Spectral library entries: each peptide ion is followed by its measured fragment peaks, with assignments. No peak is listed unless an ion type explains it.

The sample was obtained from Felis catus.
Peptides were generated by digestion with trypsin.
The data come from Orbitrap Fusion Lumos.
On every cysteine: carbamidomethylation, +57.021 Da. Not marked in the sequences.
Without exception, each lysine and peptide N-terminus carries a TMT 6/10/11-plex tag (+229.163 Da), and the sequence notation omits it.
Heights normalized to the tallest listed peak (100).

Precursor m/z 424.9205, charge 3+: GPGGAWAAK
115.09(3) = internal-AA-CO, 143.08(2) = internal-AA, 159.09(100) = W immonium, 230.13(3) = internal-AW-CO, 230.17(25) = tag ion
258.12(3) = internal-AW, 287.19(10) = b1, 344.20(2) = y4-NH3++, 359.25(2) = y1-NH3, 376.28(56) = y1
441.27(10) = b3, 447.31(97) = y2, 470.29(9) = a4, 498.29(63) = b4, 500.34(2) = y3-H2O
518.35(65) = y3, 541.33(66) = a5, 569.32(99) = b5, 704.43(5) = y4, 727.41(12) = a6
755.40(14) = b6
P(correct): 0.99

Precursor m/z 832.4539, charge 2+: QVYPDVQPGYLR
175.12(37) = y1, 230.17(80) = tag ion, 330.23(38) = a1, 358.23(78) = b1, 457.30(83) = b2
588.32(61) = y5-NH3, 605.34(35) = y5, 620.36(92) = b3, 931.50(38) = b6, 1044.55(100) = y9
1207.61(81) = y10, 1306.68(65) = y11
P(correct): 0.99